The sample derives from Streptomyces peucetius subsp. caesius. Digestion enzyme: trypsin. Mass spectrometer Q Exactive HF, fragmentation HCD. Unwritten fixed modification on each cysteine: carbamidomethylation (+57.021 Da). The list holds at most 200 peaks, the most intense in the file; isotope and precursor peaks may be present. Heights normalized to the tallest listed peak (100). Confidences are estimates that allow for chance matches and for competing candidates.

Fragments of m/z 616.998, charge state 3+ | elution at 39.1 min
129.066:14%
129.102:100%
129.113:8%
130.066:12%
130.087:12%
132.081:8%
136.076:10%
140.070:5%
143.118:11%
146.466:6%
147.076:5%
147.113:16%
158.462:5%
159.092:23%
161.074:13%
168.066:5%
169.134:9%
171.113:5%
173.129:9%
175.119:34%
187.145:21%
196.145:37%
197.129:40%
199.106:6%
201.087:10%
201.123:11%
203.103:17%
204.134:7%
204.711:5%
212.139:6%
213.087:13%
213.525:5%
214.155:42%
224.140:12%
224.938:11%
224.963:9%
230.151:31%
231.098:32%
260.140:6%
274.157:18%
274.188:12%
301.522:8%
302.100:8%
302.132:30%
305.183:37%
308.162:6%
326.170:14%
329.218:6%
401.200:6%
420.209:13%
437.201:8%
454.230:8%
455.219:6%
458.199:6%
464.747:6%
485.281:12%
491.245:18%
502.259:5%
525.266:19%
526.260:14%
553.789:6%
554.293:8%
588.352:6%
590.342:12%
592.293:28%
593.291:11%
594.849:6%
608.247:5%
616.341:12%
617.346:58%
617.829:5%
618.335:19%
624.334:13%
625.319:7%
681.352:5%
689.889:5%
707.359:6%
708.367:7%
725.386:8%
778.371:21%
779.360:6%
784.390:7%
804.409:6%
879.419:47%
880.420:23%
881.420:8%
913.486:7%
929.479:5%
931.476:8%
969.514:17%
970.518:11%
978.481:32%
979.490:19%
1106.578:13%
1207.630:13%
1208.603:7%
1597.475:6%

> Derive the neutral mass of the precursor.
With 1.00728 as the proton mass, (m/z − 1.00728) × 3 = 1847.972 Da.

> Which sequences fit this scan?
QITEAVTKVTWTADGTK
Reliability: near certain, 99%

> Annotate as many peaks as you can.
m/z 129.102: y1-H2O
m/z 130.087: y1-NH3
m/z 147.113: y1
m/z 159.092: Imm-W
m/z 214.155: a2
m/z 224.140: b2-H2O
m/z 230.151: y2-H2O
m/z 302.132: internal TEA
m/z 305.183: y3
m/z 326.170: b3-NH3
m/z 329.218: internal VTK
m/z 401.200: internal TEAV
m/z 420.209: y4
m/z 454.230: b4-H2O
m/z 455.219: b4-NH3
m/z 491.245: y5
m/z 525.266: b5-H2O
m/z 553.789: y10 2+
m/z 554.293: y10 2+ 13C
m/z 592.293: y6
m/z 593.291: y6 13C
m/z 624.334: b6-H2O
m/z 625.319: b6-NH3
m/z 725.386: b7-H2O
m/z 778.371: y7
m/z 804.409: y15 2+
m/z 879.419: y8
m/z 880.420: y8 13C
m/z 881.420: y8 13C2
m/z 978.481: y9
m/z 979.490: y9 13C
m/z 1106.578: y10
m/z 1207.630: y11